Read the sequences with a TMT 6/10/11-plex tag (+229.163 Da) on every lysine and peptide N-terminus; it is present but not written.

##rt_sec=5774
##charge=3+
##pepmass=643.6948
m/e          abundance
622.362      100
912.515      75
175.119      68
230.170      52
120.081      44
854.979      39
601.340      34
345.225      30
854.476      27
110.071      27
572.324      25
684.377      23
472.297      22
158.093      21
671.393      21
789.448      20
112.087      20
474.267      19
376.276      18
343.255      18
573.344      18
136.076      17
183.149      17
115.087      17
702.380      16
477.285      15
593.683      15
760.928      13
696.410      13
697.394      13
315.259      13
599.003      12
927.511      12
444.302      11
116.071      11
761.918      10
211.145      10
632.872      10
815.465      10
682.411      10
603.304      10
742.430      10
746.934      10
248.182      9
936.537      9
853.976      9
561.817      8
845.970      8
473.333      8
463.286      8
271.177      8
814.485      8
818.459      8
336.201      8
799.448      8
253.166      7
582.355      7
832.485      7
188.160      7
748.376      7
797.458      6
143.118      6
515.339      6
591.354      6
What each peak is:
y1 175.119
y3 345.225
y4 474.267
y5 603.304
y6 702.380
y7 815.465
y8 912.515
y10^2 591.354
b1 343.255
b2 472.297
b3 601.340
b4 748.376
y1-17 158.093
y2-17 271.177
y7-18 797.458
b4-64 684.377
a1 315.259
a2 444.302
a3 573.344
precursor-64^3 622.362
imm R-17 112.087
whole tag 230.170
Candidate: LEEM[Oxidation]LRPLVEEGLR
Certainty: 99%
Modifications: oxidation on M4
Formula: C81[13C]4H146N21[15N]O26S
Theoretical neutral mass: 1928.0604 Da
Precursor error: +1.1 ppm
Explained intensity: 51%
Bonds covered: 11 of 13
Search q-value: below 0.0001
Protein: Delta-aminolevulinic acid dehydratase (ALAD, P13716)
Location: 61-74
Organism: Homo sapiens
Observed mass: 1928.063 Da
Stretches of unproven order: L5-R6, G12-L13

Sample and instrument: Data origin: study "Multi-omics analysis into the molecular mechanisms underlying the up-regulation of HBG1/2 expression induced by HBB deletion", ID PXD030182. The sample was obtained from Homo sapiens. The peptides come from proteins digested with trypsin. Run on LTQ Orbitrap, fragmented with HCD.